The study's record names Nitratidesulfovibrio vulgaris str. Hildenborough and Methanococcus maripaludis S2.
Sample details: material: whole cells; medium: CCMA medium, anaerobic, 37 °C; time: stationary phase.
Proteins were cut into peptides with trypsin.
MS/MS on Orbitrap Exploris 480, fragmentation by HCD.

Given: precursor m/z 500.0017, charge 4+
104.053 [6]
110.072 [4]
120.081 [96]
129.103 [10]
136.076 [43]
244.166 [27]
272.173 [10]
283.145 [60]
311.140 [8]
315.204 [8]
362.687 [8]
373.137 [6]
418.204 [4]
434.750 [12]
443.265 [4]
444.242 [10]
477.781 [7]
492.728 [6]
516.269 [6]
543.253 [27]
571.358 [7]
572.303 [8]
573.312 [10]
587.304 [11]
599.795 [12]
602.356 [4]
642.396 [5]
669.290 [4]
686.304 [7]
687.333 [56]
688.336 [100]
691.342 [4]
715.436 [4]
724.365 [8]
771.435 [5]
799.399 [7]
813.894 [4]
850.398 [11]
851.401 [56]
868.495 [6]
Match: ANGKEGEIITMEHAFHGR - probable
Modified residues: none
Molecular formula: C85H133N27O27S
Monoisotopic mass: 1995.9585 Da
Error: +9.6 ppm
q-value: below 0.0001
Neutral mass: 1995.978 Da
Fragment annotation:
120.081 imm(F)
543.253 y9++
599.795 y10++
587.304 y5
362.687 y6++
724.365 y6
686.304 b7
799.399 b8
516.269 y4
492.728 y8++
104.053 imm(M)
418.204 y7-H2O++
110.072 imm(H)
669.290 b7-NH3
813.894 y14++